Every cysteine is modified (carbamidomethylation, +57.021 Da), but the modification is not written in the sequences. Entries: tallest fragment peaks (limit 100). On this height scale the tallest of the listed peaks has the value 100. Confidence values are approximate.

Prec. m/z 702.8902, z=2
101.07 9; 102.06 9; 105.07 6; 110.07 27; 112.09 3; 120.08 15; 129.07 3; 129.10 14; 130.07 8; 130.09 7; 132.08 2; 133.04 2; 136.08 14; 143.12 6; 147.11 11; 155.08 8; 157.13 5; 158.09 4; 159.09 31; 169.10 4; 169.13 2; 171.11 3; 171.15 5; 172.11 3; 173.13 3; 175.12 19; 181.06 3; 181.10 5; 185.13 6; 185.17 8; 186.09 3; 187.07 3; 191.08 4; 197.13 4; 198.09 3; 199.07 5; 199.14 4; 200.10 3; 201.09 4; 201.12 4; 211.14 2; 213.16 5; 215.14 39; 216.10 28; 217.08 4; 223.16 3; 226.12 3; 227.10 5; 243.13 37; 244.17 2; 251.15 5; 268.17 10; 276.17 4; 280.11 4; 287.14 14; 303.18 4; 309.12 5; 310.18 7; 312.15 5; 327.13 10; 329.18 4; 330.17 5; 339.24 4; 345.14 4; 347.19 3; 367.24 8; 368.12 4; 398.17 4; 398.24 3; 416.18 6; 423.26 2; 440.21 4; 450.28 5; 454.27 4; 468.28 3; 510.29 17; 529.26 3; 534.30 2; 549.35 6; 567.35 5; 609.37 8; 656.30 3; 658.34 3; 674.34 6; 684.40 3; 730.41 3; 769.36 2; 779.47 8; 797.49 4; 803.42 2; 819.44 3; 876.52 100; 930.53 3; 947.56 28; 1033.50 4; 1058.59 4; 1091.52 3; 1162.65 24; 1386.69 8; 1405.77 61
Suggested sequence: IESQAPGLVSLYK
Confidence in the match: 99%
Molecular formula: C64H105N15O20 | Calculated monoisotopic mass: 1403.7660 Da | Precursor error: -0.1 ppm | Cleavages seen: 10 of 12 | Source protein: von Willebrand factor type A domain protein (SRIMR7_20300, A0ABY3Z3F5) | Residues: 258-270 | Precursor neutral mass: 1403.766 Da
Peak assignments: {"101.07": "imm(Q)", "102.06": "imm(E)", "129.10": "y1-H2O", "130.09": "y1-NH3", "136.08": "imm(Y)", "147.11": "y1", "215.14": "a2", "226.12": "internal APG", "243.13": "b2", "268.17": "internal PGL", "287.14": "internal SQA", "310.18": "y2", "312.15": "b3-H2O", "327.13": "internal ESQ-H2O", "330.17": "b3", "345.14": "internal ESQ", "367.24": "internal PGLV", "416.18": "internal ESQA", "423.26": "y3", "440.21": "b4-H2O", "454.27": "internal PGLVS", "510.29": "y4", "529.26": "b5", "567.35": "internal PGLVSL", "609.37": "y5", "779.47": "y7", "876.52": "y8", "930.53": "y9-NH3", "947.56": "y9", "1058.59": "y10-NH3", "1162.65": "y11"}

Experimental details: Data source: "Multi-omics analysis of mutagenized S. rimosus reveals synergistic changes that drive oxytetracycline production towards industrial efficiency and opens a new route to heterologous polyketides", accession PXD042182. The sample was taken from Streptomyces rimosus subsp. rimosus. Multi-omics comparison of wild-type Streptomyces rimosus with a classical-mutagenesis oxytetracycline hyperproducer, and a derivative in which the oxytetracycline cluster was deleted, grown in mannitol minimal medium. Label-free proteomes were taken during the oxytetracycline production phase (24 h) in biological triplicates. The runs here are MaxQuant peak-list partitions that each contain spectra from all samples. Sample conditions: material: cells. Proteolysis: trypsin. The instrument used was Q Exactive HF. Where isotope peaks gave a fragment's charge, it was converted to its singly charged m/z.